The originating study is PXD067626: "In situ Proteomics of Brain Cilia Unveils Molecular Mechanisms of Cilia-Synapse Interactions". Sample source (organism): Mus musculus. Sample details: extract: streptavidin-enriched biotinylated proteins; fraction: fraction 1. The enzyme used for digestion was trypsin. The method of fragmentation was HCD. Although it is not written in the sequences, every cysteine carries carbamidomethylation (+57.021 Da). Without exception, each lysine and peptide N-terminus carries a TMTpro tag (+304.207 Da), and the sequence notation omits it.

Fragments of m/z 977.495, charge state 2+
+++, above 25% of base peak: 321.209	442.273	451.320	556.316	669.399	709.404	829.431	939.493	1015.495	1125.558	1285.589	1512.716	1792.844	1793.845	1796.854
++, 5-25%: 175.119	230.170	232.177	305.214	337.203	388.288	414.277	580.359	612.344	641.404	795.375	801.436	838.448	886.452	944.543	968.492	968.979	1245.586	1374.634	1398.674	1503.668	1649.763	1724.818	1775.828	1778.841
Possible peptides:
1. HNLCGETEEEK 99%
Modified residues: only the fixed ones
Molecular formula: C69[13C]14H134N18[15N]4O29S
Theoretical neutral mass: 1952.9759 Da
Explained intensity: 57%
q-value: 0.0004
Protein match: Glutathione S-transferase Mu 4 (Gstm4, Q8R5I6)
Residues: 84-94
Species: Mus musculus
Annotated peaks: 305.21: cleaved tag | 414.28: a1 | 442.27: b1 | 451.32: y1 | 556.32: b2 | 580.36: y2 | 641.40: a3 | 669.40: b3 | 709.40: y3 | 801.44: a4 | 829.43: b4 | 838.45: y4 | 886.45: b5 | 939.49: y5 | 968.49: p-18^2 | 968.98: p-17^2 | 1015.50: b6 | 1125.56: y7 | 1245.59: b8 | 1285.59: y8 | 1374.63: b9 | 1398.67: y9 | 1503.67: b10 | 1512.72: y10